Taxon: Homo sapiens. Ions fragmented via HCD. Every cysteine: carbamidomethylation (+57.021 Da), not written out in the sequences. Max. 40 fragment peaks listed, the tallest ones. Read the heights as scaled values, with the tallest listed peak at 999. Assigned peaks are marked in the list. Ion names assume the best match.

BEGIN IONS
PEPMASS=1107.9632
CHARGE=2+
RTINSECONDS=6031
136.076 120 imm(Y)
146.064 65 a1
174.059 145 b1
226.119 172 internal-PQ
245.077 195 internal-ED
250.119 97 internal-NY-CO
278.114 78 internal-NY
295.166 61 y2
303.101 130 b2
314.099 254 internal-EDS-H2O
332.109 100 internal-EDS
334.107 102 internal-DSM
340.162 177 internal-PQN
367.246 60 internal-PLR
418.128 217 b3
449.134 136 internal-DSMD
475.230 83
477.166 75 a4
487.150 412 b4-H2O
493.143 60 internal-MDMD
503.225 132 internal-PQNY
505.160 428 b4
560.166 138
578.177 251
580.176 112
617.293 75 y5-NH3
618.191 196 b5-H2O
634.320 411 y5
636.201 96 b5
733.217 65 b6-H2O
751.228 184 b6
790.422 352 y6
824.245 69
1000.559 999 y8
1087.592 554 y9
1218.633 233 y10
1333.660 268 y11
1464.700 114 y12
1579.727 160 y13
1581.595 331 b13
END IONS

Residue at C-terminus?
The residue is leucine or isoleucine (L/I).

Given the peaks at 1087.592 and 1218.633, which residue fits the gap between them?
The separation is 131.041, consistent with methionine (M) at residue mass 131.040.

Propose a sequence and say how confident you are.
[+42.0106]-MEDSMDMDMSPLRPQNYL
Confidence: almost certain
Other contenders: n/a